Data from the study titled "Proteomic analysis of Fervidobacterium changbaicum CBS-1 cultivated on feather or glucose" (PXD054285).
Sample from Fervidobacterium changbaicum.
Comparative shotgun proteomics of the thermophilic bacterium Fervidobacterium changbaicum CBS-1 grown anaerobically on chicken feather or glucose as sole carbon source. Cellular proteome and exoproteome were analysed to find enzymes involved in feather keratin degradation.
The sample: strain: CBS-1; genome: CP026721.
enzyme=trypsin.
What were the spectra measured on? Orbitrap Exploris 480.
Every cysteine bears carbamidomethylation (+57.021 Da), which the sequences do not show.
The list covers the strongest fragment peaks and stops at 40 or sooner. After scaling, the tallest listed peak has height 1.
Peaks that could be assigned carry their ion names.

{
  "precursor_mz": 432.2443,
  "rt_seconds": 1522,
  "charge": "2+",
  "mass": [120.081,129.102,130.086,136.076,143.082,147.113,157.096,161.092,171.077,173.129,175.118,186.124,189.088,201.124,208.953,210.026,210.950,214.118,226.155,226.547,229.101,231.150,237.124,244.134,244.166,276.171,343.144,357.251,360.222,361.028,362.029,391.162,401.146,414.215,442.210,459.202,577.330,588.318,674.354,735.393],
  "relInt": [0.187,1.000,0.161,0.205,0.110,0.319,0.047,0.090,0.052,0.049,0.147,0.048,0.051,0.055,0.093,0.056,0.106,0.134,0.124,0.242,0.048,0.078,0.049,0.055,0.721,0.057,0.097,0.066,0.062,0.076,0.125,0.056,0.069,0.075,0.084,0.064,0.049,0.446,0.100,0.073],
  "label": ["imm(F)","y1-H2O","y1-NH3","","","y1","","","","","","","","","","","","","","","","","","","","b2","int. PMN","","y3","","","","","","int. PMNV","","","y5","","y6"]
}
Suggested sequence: KFPMNVK
Assignment confidence: 0.95
Formula: C40H66N10O9S
Calculated monoisotopic mass: 862.4735 Da
Mass error: +0.6 ppm
Cleavages seen: 4 of 6
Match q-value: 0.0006
Species: Fervidobacterium changbaicum